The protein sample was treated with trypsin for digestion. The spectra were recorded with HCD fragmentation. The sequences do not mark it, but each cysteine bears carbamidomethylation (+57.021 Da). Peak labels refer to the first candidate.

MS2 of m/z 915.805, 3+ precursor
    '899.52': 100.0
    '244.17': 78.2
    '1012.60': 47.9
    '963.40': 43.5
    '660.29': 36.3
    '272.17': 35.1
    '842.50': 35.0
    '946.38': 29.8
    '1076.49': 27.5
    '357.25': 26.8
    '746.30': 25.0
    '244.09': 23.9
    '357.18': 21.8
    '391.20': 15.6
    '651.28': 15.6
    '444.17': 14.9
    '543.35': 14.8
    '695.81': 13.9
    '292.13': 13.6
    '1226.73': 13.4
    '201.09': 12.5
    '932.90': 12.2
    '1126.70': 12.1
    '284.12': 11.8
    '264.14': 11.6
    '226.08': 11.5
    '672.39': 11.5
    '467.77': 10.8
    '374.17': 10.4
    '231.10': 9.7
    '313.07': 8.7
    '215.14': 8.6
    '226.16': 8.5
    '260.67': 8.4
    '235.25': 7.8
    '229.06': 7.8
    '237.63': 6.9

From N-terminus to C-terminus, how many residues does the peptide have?
It has 25 residues.

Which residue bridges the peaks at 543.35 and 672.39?
Delta = 129.04; match: glutamate (E) (residue mass 129.04).

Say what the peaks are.
201.09 = int EA; 215.14 = int TL; 226.08 = int EN-H2O; 226.16 = y2-H2O; 231.10 = int ET; 244.09 = int EN; 244.17 = y2; 264.14 = a2; 292.13 = b2; 357.18 = int LNE; 357.25 = y3; 374.17 = b3-NH3; 391.20 = b3; 444.17 = int NEEA; 543.35 = y5; 672.39 = y6; 746.30 = b6-NH3; 842.50 = y8; 899.52 = y9; 946.38 = b8-NH3; 963.40 = b8; 1012.60 = y10; 1076.49 = b9; 1226.73 = y12

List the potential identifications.
QYVENEEALNEAETLLGGLESVLPK (firm, 99%)

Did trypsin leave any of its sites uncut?
Zero missed sites.

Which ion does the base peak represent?
m/z 899.52 represents y9, namely the last 9 residues (GGLESVLPK), charge 1+.

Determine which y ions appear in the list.
y2, y3, y5, y6, y8, y9, y10 and y12.